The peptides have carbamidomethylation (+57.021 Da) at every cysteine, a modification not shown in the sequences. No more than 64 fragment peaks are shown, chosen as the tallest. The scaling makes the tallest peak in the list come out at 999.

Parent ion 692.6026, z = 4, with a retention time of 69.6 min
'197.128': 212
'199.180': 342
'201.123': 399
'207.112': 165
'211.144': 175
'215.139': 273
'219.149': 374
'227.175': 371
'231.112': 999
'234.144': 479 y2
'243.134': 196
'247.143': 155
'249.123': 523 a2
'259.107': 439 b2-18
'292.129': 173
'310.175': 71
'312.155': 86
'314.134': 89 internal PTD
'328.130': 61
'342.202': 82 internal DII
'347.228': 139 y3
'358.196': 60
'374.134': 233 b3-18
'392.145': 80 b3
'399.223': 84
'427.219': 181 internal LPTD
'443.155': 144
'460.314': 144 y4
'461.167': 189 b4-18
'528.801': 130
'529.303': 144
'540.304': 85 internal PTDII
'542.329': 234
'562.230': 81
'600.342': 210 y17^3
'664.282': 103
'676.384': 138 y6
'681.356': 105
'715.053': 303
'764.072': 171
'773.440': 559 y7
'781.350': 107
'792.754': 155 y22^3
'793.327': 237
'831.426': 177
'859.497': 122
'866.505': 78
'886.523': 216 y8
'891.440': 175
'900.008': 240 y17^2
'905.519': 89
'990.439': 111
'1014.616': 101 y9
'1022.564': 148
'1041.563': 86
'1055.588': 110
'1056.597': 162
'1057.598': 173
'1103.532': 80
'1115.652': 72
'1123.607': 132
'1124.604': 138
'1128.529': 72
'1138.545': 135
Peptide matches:
1) EFDSFDEVHGLYSGGIKLPTDIISK | good, 90%
Bonds covered: 9 of 24 | Measured neutral mass: 2766.381 Da | Residues whose order the peaks leave open: E1-D3, S4-V8, H9-I16, T20-D21, S24-K25

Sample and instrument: Digestion of the proteins employed trypsin. Mass spectrometer: Q Exactive HF.